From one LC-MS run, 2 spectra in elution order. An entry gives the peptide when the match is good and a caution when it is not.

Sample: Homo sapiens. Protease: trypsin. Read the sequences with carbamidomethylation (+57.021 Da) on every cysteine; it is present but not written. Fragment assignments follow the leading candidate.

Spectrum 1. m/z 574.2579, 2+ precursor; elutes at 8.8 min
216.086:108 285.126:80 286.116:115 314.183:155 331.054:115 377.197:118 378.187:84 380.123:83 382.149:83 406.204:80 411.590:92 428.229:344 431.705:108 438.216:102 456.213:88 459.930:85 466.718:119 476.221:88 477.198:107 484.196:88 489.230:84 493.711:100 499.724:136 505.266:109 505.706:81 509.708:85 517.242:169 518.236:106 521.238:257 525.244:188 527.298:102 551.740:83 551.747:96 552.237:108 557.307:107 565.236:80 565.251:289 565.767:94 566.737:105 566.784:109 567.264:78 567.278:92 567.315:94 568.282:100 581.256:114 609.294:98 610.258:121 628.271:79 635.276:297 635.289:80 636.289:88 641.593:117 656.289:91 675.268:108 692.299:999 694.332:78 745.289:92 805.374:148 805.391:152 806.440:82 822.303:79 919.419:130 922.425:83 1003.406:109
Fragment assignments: y4 = 406.204, y5 +N(+0.98) = 521.238, y6 +N = 635.276, y7 +G = 692.299, y8 +L = 805.374, y9++ +G = 431.705, y10 +G = 919.419, y12++ +GG = 517.242, b5 = 286.116, b7 +GL = 456.213, y7-NH3 = 675.268, b7-H2O = 438.216, b9-NH3 = 610.258, a7 = 428.229, precursor-H2O++ = 565.251
Peptide matches:
1. GGGGGGLGNN(+0.98)GSSR, 95%
Share of listed intensity explained: 41%
Bond coverage: 8 of 13
Source protein: Zinc finger and BTB domain-containing protein 10 (ZBTB10, Q96DT7)
Protein positions: 127-140
Organism: Homo sapiens
Measured neutral mass: 1146.501 Da

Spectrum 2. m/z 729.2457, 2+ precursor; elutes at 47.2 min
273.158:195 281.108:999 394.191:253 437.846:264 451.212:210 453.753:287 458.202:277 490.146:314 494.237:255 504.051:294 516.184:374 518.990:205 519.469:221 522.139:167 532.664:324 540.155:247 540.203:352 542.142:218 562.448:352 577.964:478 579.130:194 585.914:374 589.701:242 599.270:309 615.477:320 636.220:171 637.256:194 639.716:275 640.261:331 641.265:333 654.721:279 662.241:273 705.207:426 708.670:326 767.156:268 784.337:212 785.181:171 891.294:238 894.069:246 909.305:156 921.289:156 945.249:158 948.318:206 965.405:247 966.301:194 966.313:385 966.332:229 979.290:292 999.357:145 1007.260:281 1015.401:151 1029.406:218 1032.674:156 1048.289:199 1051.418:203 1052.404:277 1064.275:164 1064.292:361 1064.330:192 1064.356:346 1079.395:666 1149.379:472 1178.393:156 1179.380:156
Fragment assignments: y2 +FD = 281.108, y3 +L = 394.191, y4 +G = 451.212, b8 = 1007.260, b9 +G = 1064.292, b9-H3PO4 = 966.313, b10-H3PO4 = 1079.395
Peptide matches:
1. ES(+79.97)DEDM(+15.99)GFGLFD, 60%
Measured neutral mass: 1456.477 Da